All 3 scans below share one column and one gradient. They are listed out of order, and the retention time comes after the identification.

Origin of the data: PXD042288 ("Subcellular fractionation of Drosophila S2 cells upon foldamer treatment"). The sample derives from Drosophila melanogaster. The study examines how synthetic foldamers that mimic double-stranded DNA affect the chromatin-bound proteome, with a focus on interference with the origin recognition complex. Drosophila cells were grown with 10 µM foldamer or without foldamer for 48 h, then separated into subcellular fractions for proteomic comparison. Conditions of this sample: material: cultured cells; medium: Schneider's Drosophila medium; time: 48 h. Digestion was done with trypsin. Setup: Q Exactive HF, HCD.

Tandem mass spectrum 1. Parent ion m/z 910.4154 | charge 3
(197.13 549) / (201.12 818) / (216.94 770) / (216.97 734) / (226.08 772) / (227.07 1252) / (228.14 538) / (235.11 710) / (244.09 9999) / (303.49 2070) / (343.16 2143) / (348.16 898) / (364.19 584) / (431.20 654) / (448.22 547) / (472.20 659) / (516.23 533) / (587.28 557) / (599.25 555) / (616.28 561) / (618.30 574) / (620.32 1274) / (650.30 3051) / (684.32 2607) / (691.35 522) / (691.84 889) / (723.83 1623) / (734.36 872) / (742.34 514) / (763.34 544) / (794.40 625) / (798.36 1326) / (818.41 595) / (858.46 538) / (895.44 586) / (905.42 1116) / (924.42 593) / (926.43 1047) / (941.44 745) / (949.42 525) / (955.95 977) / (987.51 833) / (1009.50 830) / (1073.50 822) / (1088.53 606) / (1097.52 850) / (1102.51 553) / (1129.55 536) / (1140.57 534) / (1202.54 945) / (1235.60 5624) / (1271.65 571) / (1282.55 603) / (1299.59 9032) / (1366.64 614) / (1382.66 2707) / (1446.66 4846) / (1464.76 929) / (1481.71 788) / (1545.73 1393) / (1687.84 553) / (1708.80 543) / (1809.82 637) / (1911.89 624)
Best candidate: DQVESM(ox)LTTYVFPEFQNPAGHM(ox)R (very strong)
Peak assignments: 226.08 (b2-18) | 227.07 (b2-17) | 228.14 (internal QV) | 244.09 (b2) | 343.16 (b3) | 348.16 (internal SM(ox)L) | 472.20 (b4) | 516.23 (y4) | 587.28 (y5) | 618.30 (y11-64(2+)) | 620.32 (y6-64) | 650.30 (y11(2+)) | 684.32 (y6) | 691.84 (y12-64(2+)) | 723.83 (y12(2+)) | 734.36 (y7-64) | 798.36 (y7) | 905.42 (y15(2+)) | 926.43 (y8) | 955.95 (y16(2+)) | 1009.50 (y9-64) | 1073.50 (y9) | 1202.54 (y10) | 1235.60 (y11-64) | 1282.55 (y11-17) | 1299.59 (y11) | 1382.66 (y12-64) | 1446.66 (y12) | 1545.73 (y13) | 1708.80 (y14) | 1809.82 (y15)
Retention time: 58.8 min

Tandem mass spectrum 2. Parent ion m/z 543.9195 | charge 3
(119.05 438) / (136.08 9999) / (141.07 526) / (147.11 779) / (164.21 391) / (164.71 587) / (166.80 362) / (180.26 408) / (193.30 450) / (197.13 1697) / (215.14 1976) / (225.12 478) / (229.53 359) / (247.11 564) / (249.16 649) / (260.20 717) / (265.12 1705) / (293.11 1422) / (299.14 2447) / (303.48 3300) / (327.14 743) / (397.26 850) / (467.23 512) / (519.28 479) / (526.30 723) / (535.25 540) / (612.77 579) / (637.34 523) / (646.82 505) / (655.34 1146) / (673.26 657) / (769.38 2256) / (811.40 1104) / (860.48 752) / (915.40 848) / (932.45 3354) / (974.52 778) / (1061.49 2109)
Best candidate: ELYYEYNEEHLK (very strong)
Peak assignments: 136.08 (immonium Y) | 147.11 (y1) | 215.14 (a2) | 225.12 (b2-18) | 260.20 (y2) | 265.12 (internal YE-28) | 293.11 (internal YE) | 299.14 (internal YY-28) | 327.14 (internal YY) | 397.26 (y3) | 526.30 (y4) | 612.77 (y9(2+)) | 637.34 (y5-18) | 655.34 (y5) | 769.38 (y6) | 932.45 (y7) | 1061.49 (y8)
Retention time: 39.0 min

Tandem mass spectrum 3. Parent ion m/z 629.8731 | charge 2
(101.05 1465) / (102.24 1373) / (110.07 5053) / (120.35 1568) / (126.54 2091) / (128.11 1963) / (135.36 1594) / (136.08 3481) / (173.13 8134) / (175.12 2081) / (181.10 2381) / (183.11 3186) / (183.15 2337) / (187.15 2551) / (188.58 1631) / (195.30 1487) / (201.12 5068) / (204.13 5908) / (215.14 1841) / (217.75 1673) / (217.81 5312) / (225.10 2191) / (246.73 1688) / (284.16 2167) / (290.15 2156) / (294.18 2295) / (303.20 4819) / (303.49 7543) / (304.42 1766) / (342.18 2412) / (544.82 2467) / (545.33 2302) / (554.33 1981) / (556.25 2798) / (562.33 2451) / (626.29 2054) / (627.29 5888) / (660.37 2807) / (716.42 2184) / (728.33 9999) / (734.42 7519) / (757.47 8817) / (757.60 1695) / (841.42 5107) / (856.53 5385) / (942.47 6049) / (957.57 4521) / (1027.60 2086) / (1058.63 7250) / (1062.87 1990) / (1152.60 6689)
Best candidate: VTTTVNNIIVGK (very strong)
Peak assignments: 173.13 (a2) | 183.11 (b2-18) | 201.12 (b2) | 204.13 (y2) | 284.16 (b3-18) | 303.20 (y3) | 342.18 (internal NNI) | 757.47 (y7) | 856.53 (y8) | 957.57 (y9) | 1058.63 (y10)
Likely co-fragmented peptide: VVSHPTLPITITAHEDR (3+, m/z 629.34): 175.12 (y1) | 290.15 (y2) | 556.25 (y4) | 728.33 (y6) | 734.42 (b7) | 841.42 (y7) | 942.47 (y8) | 1152.60 (y10)
Retention time: 40.7 min